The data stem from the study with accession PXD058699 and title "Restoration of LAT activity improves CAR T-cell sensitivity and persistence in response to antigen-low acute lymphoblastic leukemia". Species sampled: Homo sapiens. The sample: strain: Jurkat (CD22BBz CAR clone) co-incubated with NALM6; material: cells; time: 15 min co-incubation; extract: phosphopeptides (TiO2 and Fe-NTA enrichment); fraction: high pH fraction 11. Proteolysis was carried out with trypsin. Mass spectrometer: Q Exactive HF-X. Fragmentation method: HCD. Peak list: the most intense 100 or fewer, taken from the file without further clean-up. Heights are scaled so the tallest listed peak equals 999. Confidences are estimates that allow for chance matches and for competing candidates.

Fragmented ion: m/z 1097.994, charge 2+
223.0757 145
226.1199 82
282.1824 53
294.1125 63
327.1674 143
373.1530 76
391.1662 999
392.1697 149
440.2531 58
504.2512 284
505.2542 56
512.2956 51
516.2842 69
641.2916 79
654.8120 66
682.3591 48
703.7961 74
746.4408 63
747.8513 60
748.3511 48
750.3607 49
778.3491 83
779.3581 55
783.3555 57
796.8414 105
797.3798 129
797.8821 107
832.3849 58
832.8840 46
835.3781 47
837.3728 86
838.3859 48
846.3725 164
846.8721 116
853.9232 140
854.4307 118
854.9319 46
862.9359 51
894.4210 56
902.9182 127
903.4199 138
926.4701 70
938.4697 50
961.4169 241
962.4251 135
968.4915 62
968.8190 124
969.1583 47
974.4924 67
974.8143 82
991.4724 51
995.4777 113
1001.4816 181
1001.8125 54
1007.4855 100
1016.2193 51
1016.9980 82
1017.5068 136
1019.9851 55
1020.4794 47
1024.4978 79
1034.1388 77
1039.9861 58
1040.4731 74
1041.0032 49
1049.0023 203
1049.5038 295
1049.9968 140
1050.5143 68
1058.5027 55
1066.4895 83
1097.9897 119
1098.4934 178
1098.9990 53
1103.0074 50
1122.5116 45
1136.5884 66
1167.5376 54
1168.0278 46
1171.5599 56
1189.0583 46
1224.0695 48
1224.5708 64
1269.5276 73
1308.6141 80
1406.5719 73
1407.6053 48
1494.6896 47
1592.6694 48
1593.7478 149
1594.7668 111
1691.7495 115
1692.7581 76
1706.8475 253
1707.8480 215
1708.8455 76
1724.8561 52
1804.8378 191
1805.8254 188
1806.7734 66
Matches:
#1 LSSEHSHGGS(+79.97)PIHWVLPAGM(+15.99) [about even]
#2 LSSESHHGGS(+79.97)PIHWVLPAGM(+15.99) [less likely]
The order of two neighbouring residues is in doubt.
Marked peaks (first sequence): 223.0757 -> y_2, 226.1199 -> int PAG, 282.1824 -> int LPA, 294.1125 -> y_3, 327.1674 -> y_4-CH4SO, 373.1530 -> y_4-H2O, 391.1662 -> y_4, 392.1697 -> y_4+i, 440.2531 -> y_5-CH4SO, 504.2512 -> y_5, 505.2542 -> y_5+i, 641.2916 -> b_6, 654.8120 -> b_13-H3PO4²⁺, 703.7961 -> b_13²⁺, 746.4408 -> int PIHWVL, 747.8513 -> b_14-H3PO4²⁺, 748.3511 -> b_14-H3PO4²⁺+i, 750.3607 -> a_7, 778.3491 -> b_7, 779.3581 -> b_7+i, 796.8414 -> b_14²⁺, 797.3798 -> b_15-H3PO4²⁺, 797.8821 -> b_15-H3PO4²⁺+i, 835.3781 -> b_8, 837.3728 -> b_15-H2O²⁺, 846.3725 -> b_15²⁺, 846.8721 -> b_15²⁺+i, 853.9232 -> b_16-H3PO4²⁺, 854.4307 -> b_16-H3PO4²⁺+i, 854.9319 -> b_16-H3PO4²⁺+2i, 902.9182 -> b_16²⁺, 903.4199 -> b_16²⁺+i, 926.4701 -> y_8, 961.4169 -> b_10-H3PO4, 962.4251 -> b_10-H3PO4+i, 1049.0023 -> p-H3PO4²⁺, 1049.5038 -> p-H3PO4²⁺+i, 1049.9968 -> p-H3PO4²⁺+2i, 1097.9897 -> p²⁺, 1098.4934 -> p²⁺+i, 1098.9990 -> p²⁺+2i, 1136.5884 -> y_10, 1171.5599 -> b_12-H3PO4, 1269.5276 -> b_12, 1308.6141 -> b_13-H3PO4, 1406.5719 -> b_13, 1494.6896 -> b_14-H3PO4, 1592.6694 -> b_14, 1593.7478 -> b_15-H3PO4, 1691.7495 -> b_15, 1692.7581 -> b_15+i, 1706.8475 -> b_16-H3PO4, 1707.8480 -> b_16-H3PO4+i, 1708.8455 -> b_16-H3PO4+2i, 1804.8378 -> b_16